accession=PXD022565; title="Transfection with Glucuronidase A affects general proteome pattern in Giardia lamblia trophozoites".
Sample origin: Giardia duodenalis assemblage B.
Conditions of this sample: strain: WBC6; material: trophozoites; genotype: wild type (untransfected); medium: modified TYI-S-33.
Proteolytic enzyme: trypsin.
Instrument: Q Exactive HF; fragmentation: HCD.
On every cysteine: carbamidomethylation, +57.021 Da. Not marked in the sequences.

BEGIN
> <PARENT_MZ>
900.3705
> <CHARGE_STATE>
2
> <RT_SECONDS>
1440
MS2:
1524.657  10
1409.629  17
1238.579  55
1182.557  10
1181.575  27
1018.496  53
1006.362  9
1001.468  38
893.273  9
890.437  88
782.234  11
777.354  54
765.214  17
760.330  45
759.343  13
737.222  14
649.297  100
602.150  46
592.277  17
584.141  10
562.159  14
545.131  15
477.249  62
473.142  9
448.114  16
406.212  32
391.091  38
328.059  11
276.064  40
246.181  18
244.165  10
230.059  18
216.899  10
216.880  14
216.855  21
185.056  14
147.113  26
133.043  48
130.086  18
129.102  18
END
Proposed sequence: CDDGNGYQLQGDACVK
Confidence: 99%
Close rivals: n/a
Mods: only the fixed ones; Chemical formula: C71H110N22O29S2; Monoisotopic mass: 1798.7250 Da; Intensity explained: 87%; Bonds covered: 14 of 15; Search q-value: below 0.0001; Residues the ladder does not order: C1-D2
Labelled peaks:
m/z 129.102: y1-H2O
m/z 130.086: y1-NH3
m/z 133.043: a1
m/z 147.113: y1
m/z 246.181: y2
m/z 276.064: b2
m/z 391.091: b3
m/z 406.212: y3
m/z 448.114: b4
m/z 477.249: y4
m/z 545.131: b5-NH3
m/z 562.159: b5
m/z 592.277: y5
m/z 602.150: b6-NH3
m/z 649.297: y6
m/z 759.343: y7-H2O
m/z 760.330: y7-NH3
m/z 765.214: b7-NH3
m/z 777.354: y7
m/z 782.234: b7
m/z 890.437: y8
m/z 893.273: b8-NH3
m/z 1001.468: y9-NH3
m/z 1006.362: b9-NH3
m/z 1018.496: y9
m/z 1181.575: y10
m/z 1238.579: y11
m/z 1409.629: y13
m/z 1524.657: y14